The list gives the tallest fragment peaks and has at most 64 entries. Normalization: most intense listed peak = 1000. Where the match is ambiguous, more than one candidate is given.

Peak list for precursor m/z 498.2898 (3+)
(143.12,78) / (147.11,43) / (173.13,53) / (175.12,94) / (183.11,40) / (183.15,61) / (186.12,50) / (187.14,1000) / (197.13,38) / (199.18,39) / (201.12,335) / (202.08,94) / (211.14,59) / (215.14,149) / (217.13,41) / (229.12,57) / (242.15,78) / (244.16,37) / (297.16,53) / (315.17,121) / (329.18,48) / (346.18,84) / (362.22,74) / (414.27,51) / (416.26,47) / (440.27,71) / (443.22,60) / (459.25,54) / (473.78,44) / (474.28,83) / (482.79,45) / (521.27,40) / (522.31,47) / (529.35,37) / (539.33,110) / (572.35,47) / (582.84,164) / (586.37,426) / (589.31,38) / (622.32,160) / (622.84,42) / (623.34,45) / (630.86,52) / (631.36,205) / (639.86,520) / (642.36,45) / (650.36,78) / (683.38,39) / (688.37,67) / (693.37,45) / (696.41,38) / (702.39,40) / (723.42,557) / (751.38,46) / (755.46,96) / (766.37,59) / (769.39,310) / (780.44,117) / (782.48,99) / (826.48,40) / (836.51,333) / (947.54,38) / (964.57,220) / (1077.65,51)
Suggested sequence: TLNSLQLHGLQLR
Estimated confidence: 0.99
Formula: C65H113N21O19
Monoisotopic mass: 1491.8522 Da
Source protein: RNA cytosine C(5)-methyltransferase NSUN2 (NSUN2, Q08J23)
Location: 289-301
Taxon: Homo sapiens
Neutral mass: 1491.848 Da
Order not fixed by the main ion series: G9-L10, Q11-L12
Annotation: 187.14 = a2+; 723.42 = y6+; 639.86 = y11++; 586.37 = y5+; 201.12 = int SL; 836.51 = y7+; 964.57 = y8+; 631.36 = y11-NH3++; 582.84 = y10++; 215.14 = b2+; 315.17 = int LNS; 539.33 = y9++; 175.12 = y1+; 202.08 = int NS; 474.28 = y8-NH3++; 242.15 = int LQ; 362.22 = y6++; 443.22 = int NSLQ; 297.16 = int LNS-H2O; 173.13 = int SL-CO; 630.86 = y11-H2O++; 1077.65 = y9+; 329.18 = b3+; 416.26 = y3+; 482.79 = y8++; 183.11 = int SL-H2O; 197.13 = b2-H2O+; 696.41 = y12++; 947.54 = y8-NH3+

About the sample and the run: The sample was taken from Homo sapiens. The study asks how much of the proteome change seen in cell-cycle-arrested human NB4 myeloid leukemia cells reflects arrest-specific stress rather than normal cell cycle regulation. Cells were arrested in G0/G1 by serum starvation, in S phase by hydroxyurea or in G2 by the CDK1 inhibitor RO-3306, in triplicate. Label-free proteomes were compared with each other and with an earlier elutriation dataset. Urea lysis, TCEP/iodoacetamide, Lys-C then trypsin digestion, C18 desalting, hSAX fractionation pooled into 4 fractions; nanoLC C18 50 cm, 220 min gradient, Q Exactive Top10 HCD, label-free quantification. Spectra were acquired by HCD fragmentation.